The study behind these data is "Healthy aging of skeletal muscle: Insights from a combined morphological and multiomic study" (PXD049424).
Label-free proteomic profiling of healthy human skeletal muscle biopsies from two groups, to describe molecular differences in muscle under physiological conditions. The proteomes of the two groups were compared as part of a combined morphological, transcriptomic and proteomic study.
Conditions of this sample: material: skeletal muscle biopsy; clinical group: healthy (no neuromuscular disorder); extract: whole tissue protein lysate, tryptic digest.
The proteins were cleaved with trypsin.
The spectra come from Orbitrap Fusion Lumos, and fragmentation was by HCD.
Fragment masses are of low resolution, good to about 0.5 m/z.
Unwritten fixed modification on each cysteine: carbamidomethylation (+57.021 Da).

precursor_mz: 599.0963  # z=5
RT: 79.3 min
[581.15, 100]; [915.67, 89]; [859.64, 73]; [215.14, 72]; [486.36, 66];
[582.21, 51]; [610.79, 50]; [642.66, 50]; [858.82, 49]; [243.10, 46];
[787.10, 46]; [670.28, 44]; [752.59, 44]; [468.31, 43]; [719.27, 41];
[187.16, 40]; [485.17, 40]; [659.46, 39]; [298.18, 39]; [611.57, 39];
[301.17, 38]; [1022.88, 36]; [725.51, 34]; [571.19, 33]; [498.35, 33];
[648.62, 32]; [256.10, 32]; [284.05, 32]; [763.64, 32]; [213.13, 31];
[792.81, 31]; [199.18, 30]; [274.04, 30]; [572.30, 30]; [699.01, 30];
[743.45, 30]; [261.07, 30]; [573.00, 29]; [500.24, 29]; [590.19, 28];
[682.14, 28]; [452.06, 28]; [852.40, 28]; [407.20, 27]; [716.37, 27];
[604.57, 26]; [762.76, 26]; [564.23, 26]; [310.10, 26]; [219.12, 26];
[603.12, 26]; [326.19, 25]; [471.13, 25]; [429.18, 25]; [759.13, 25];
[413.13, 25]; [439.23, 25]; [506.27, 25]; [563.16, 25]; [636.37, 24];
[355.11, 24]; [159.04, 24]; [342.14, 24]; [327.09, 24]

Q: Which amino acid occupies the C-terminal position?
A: K, that is, lysine.

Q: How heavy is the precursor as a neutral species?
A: M = (m/z − 1.00728) × 5 = 2990.445 Da.

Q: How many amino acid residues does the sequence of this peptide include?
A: It contains 27 residues.

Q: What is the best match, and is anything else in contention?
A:
1. GSELETAMETLINVFHAHSGKEGDKYK (99%)

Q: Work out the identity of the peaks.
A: 915.67 y16^2 | 610.79 y16^3 or y11^2 | 858.82 y15^2 | 752.59 y13^2 | 1022.88 y18^2 | 648.62 y17^3 | 274.04 b3 | 743.45 y13-H2O^2 | 682.14 y18^3 | 852.40 b24^3 | 310.10 y2 | 506.27 y9^2

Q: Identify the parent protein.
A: Protein S100-A1 (S100A1, P23297), residues 2 to 28.

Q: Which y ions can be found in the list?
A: y2, y9, y13, y15, y16, y17 and y18.

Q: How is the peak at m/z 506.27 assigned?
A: What appears at m/z 506.27 is y9^2, namely the last 9 residues (SGKEGDKYK), charge 2+.